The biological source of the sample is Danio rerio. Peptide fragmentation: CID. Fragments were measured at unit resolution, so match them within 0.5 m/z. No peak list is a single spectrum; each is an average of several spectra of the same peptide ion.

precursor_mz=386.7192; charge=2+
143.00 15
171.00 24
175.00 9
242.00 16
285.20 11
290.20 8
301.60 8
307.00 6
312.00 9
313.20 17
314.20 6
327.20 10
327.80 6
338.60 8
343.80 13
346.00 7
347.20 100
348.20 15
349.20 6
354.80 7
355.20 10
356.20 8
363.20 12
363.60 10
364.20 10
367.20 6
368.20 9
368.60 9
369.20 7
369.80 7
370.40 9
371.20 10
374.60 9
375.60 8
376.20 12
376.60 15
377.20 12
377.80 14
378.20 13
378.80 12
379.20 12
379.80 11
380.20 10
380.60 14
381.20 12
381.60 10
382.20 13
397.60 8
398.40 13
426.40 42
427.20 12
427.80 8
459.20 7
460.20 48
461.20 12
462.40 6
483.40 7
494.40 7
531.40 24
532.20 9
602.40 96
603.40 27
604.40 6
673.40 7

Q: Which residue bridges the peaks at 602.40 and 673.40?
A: Observed difference: 71.00. Matching residue: alanine (A). Residue mass: 71.04.

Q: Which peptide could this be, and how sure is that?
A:
1. VAAALGDR (prob. 0.99)

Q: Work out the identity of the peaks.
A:
  175.00 y1
  290.20 y2
  347.20 y3
  460.20 y4
  531.40 y5
  602.40 y6
  673.40 y7
  171.00 b2
  242.00 b3
  313.20 b4
  426.40 b5
  483.40 b6
  143.00 a2
  427.20 b5 iso1
  461.20 y4 iso1
  603.40 y6 iso1